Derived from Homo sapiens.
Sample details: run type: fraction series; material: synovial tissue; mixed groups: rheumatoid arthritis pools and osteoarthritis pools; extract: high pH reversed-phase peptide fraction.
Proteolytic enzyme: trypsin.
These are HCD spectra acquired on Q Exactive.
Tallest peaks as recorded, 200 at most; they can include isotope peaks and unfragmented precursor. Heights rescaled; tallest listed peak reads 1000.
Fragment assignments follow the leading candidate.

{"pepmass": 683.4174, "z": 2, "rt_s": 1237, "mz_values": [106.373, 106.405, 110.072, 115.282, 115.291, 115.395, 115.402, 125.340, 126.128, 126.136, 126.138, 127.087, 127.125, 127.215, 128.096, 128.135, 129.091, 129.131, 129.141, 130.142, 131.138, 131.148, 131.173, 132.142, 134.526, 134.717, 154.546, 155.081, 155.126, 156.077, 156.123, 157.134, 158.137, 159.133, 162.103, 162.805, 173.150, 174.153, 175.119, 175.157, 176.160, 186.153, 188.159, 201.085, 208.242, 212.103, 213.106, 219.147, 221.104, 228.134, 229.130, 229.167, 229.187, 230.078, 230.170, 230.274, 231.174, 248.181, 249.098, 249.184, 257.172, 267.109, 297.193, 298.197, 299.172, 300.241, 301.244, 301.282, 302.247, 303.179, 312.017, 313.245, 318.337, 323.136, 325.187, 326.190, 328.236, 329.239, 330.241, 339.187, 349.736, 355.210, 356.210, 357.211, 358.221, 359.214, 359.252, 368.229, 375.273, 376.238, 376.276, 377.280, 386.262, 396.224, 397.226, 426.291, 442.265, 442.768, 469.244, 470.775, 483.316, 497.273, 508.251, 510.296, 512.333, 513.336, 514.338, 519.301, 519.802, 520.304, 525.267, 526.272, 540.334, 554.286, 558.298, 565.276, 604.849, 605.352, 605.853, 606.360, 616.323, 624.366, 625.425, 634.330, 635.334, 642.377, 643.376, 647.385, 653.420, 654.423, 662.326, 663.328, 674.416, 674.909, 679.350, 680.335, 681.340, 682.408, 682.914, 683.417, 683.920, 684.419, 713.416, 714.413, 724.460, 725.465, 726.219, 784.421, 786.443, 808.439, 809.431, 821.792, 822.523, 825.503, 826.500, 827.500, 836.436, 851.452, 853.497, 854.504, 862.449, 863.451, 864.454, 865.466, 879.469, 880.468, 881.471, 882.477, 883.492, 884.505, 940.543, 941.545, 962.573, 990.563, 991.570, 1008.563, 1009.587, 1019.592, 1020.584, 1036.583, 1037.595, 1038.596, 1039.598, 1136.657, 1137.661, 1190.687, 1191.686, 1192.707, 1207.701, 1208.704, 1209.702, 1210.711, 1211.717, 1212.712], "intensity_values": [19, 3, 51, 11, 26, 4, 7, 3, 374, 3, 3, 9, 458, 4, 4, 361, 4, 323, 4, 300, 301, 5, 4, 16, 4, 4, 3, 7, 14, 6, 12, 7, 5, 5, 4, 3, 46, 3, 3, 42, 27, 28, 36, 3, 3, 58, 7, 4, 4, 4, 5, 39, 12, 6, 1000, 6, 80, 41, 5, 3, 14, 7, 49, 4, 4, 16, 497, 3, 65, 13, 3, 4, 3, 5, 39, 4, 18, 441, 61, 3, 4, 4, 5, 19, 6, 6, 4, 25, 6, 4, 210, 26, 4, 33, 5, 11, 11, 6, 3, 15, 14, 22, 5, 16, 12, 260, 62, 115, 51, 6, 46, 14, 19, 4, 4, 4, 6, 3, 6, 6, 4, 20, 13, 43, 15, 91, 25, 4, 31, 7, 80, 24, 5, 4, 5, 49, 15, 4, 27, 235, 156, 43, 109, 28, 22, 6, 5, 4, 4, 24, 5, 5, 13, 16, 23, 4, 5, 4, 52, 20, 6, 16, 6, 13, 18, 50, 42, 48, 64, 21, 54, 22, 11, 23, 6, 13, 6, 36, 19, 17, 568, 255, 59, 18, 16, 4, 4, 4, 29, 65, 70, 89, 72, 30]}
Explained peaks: y1 (376.276), y2 (513.336), y3 (642.377), y4 (713.416), y4++ (357.211), y5 (826.500), y6++ (442.265), y7 (940.543), y7++ (470.775), y8 (1037.595), y8++ (519.301), b1 (329.239), b2 (426.291), b3 (483.316), b4 (540.334), b5 (653.420), b6 (724.460), b7 (853.497), b8 (990.563), y1-NH3 (359.252), y3-H2O (624.366), y8-H2O (1019.592), y8-H2O++ (510.296), a1 (301.244), a5 (625.425), a7 (825.503), prec-H2O++ (674.416), prec-NH3++ (674.909), prec++ (683.417), int PG-CO (127.087), int PG (155.081), int AE (201.085), int PGG (212.103), int GGL (228.134), int EH-H2O (249.098), int EH (267.109), int GGLA (299.172), int PGGL (325.187), int PGGLA (396.224), int PGGLAE (525.267), imm(H) (110.072), cleaved tag (230.170), tag reporter (126.128), tag reporter (126.136), tag reporter (127.125), tag reporter (128.135), tag reporter (129.131), tag reporter (129.141), tag reporter (130.142), tag reporter (131.138), tag reporter (131.148), tag reporter iso1 (132.142), int PGG iso1 (213.106), cleaved tag iso1 (231.174), a1 iso1 (302.247), int PGGL iso1 (326.190), b1 iso1 (330.241), y1 iso1 (377.280), int PGGLA iso1 (397.226), y6++ iso1 (442.768), y2 iso1 (514.338), y8++ iso1 (519.802), y8++ iso2 (520.304), int PGGLAE iso1 (526.272), y3 iso1 (643.376), b5 iso1 (654.423), prec++ iso1 (683.920), prec++ iso2 (684.419), b6 iso1 (725.465), y5 iso1 (827.500), b7 iso1 (854.504), y7 iso1 (941.545), b8 iso1 (991.570), y8 iso1 (1038.596), y8 iso2 (1039.598)
Peptide candidates:
- (tmt)-VPGGLAEHK(tmt) (high)
Precursor error: +1.5 ppm
Source protein: Decorin (DCN, P07585)
Species: Homo sapiens